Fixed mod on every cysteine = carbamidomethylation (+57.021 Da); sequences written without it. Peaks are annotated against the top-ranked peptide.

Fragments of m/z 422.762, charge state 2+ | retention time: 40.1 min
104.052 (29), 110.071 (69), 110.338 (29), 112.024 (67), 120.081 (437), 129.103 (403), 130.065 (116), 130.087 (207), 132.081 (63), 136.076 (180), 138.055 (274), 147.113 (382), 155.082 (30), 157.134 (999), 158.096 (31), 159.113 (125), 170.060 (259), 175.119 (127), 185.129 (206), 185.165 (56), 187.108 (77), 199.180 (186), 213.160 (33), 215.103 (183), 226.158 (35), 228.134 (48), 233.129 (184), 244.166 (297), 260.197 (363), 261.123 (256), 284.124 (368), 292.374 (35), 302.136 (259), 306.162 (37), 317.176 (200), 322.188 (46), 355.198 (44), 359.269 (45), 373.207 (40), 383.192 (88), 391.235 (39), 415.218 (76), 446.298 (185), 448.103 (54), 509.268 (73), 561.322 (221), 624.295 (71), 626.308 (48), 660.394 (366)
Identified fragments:
ion	m/z
y1-18	129.103
y1-17	130.087
y1	147.113
a2	157.134
b2	185.129
y2	260.197
internal-VDS-18	284.124
internal-VDS	302.136
y6-17^2	322.188
y3	359.269
internal-LVDS	415.218
y4	446.298
y5	561.322
y6	660.394
Call: ALVDSVLK
Confidence: 99%
Other possibilities: none close
Mods: none
Calculated mass: 843.5066 Da
Backbone bonds with an ion: 6 of 7
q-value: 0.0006
Neutral mass: 843.509 Da

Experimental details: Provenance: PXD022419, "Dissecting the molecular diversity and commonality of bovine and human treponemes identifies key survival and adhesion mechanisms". Sample conditions: organism: Treponema pedis; material: cell pellet. Enzyme: trypsin. The experiment used Q Exactive as its mass spectrometer.